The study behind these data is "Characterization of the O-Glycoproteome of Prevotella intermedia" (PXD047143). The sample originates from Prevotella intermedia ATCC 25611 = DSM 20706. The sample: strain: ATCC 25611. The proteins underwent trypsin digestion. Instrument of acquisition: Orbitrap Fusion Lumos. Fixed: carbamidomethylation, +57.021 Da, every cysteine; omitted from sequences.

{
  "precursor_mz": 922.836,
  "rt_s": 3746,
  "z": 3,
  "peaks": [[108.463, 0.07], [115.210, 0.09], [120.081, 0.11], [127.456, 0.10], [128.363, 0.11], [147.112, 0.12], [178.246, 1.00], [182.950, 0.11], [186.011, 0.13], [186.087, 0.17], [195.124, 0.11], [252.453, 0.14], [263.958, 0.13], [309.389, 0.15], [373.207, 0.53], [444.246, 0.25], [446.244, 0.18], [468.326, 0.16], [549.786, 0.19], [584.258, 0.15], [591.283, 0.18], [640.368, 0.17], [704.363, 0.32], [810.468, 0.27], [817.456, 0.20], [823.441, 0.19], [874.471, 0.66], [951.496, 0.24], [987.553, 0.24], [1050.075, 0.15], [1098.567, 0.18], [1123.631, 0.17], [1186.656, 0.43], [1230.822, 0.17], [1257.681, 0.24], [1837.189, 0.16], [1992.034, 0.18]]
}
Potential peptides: {"M(+15.99)KTLGYIGAFLGGAIAGAALGILM(+15.99)APEK": "high"}
PTMs: oxidation on M1 and oxidation on M24
Elemental formula: C126H208N30O35S2
Calculated monoisotopic mass: 2765.4860 Da
Explained intensity: 58%
Bonds covered: 13 of 27
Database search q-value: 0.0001
From protein: YtxH domain-containing protein (CLI71_02475, A0A0H5B1C9)
Species: Prevotella intermedia
Neutral mass: 2765.486 Da
Ion assignments:
147.112  y1
373.207  y3
444.246  y4
591.283  y5
704.363  y6
817.456  y7
874.471  y8
987.553  y9
1186.656  y12
1257.681  y13
823.441  b7
951.496  b9
1098.567  b10
549.786  b10^2
640.368  y6-CH4SO
810.468  y8-CH4SO
186.087  int GGA
120.081  imm(F)